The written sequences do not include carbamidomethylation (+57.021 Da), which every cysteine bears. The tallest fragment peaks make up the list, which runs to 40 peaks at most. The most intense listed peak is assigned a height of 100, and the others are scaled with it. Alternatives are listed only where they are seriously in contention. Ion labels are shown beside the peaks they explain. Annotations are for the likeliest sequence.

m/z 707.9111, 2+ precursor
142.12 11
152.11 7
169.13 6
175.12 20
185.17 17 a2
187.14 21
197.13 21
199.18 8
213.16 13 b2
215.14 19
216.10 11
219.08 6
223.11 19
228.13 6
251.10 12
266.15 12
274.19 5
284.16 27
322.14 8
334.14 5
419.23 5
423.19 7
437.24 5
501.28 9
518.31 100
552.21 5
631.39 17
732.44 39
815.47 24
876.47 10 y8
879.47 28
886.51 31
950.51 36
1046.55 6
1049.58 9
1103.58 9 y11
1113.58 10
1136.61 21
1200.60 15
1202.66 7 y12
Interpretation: LVVGAVIDEGLTTK (0.60)
Probable second peptide in the scan: LTSYAM[Oxidation]TIPFVR [z=2] - y1 175.12, b2 215.14, y2 274.19, y4 518.31, y5 631.39, y6 732.44, y7 879.47, y8 950.51, y9 1113.58, y10 1200.60

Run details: The sample was prepared from Rattus norvegicus. Sample details: strain: Sprague-Dawley; material: liver; treatment: disulfiram; dose: 100 mg/kg body weight; medium: standard diet; time: 12 weeks. Cleaved with trypsin. Instrument: Q Exactive (fragmentation by HCD).